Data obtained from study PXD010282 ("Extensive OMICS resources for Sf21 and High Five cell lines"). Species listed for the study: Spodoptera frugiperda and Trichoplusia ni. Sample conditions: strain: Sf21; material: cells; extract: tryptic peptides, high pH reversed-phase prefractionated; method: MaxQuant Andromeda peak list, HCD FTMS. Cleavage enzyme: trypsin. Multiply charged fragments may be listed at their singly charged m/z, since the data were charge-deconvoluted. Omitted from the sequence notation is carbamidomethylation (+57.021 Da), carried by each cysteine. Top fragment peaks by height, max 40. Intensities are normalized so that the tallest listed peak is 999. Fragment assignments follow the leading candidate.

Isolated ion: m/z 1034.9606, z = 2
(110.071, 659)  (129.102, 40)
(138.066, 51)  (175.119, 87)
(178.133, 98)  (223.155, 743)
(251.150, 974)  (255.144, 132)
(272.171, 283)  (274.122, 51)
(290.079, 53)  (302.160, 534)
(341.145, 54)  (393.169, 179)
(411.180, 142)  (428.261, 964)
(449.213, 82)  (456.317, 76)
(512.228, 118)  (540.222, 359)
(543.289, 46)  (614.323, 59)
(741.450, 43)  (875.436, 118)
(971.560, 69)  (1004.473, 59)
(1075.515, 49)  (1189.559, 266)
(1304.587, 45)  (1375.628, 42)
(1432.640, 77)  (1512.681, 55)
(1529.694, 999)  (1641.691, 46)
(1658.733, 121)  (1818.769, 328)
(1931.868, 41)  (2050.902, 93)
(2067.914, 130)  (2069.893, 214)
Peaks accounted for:
- y1, 175.119
- y2, 272.171
- y4, 428.261
- y5, 543.289
- y6, 614.323
- y8, 875.436
- y9, 1004.473
- y10, 1075.515
- y11, 1189.559
- y12, 1304.587
- y13, 1375.628
- y14, 1432.640
- y15, 1529.694
- y16, 1658.733
- y17, 1818.769
- y18, 1931.868
- b2, 251.150
- b3, 411.180
- b4, 540.222
- y2-17, 255.144
- y15-17, 1512.681
- b3-18, 393.169
- a2, 223.155
- a4, 512.228
- int. LC, 274.122
- int. CE, 290.079
- int. PGAD, 341.145
- immonium H, 110.071
Putative peptide: HLCEPGADNAENFADGVPR (0.99)
Modified residues: only the fixed ones | Molecular formula: C86H129N27O31S | Calculated mass: 2067.9069 Da | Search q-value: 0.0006 | Protein match: Chromodomain-helicase-DNA-binding protein Mi-2 homolog isoform X1 (LOC118266664, A0A2H1WZF7) | Taxon: Spodoptera frugiperda | Residues the ladder does not order: N12-F13, G16-V17